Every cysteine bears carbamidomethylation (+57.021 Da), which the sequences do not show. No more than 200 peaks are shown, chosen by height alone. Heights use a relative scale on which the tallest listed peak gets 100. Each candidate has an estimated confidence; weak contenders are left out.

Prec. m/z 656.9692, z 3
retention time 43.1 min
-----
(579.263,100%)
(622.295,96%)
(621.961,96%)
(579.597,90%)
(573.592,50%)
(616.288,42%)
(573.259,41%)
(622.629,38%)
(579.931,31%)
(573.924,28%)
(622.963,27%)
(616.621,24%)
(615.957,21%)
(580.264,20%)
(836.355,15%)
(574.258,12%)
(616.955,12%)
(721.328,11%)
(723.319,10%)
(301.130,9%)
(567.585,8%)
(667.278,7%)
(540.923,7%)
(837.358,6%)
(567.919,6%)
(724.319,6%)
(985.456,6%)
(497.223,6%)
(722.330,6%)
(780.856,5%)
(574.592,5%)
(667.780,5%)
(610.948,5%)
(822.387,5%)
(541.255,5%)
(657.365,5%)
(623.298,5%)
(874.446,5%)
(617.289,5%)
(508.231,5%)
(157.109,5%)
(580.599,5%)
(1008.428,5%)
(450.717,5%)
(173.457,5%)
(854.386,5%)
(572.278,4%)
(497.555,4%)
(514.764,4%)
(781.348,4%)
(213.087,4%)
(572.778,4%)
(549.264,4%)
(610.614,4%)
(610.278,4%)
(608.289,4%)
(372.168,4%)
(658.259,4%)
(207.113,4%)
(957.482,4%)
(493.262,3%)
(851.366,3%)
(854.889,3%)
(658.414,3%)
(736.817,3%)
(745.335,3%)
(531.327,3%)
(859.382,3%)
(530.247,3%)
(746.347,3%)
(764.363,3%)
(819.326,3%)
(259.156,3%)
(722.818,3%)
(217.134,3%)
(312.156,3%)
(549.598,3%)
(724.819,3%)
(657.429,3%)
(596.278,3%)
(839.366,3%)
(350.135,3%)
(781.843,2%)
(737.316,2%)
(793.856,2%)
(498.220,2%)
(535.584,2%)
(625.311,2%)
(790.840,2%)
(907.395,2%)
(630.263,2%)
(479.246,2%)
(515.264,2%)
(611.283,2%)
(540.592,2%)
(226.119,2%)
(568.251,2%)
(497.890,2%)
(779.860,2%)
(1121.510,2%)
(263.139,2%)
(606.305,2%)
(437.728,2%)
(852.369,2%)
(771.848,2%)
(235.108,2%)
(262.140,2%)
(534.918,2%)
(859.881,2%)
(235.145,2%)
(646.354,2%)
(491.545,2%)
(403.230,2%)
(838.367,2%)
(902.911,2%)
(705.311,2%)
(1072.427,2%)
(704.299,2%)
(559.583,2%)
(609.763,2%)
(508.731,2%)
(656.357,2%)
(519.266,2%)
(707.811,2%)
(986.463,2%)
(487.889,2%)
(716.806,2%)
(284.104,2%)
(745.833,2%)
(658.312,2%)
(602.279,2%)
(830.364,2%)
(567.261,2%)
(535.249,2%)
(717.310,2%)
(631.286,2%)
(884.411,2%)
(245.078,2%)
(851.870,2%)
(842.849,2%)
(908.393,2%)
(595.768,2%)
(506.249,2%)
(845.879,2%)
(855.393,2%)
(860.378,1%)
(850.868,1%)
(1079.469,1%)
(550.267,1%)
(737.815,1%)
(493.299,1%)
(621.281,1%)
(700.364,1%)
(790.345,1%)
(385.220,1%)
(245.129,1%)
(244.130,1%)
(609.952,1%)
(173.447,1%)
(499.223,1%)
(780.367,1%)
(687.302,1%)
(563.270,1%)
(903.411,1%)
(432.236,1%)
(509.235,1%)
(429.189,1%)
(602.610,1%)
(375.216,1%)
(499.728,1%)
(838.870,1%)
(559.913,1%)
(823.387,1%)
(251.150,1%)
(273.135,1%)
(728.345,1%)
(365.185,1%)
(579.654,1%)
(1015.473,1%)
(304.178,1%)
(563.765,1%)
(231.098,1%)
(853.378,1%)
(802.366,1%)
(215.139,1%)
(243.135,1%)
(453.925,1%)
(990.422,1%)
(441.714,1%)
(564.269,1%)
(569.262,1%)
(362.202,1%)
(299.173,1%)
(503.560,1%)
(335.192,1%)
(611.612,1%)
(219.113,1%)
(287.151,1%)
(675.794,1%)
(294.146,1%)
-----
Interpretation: no confident match
Neutral mass: 1967.886 Da

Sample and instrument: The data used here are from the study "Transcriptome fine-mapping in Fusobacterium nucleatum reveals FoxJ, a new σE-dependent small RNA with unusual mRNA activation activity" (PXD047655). The sample was taken from Fusobacterium nucleatum subsp. nucleatum ATCC 23726. Sample details: strain: ATCC 23726; material: cells; genome: NZ_CP028109.1. The peptides come from proteins digested with trypsin. These are HCD spectra acquired on Orbitrap Fusion.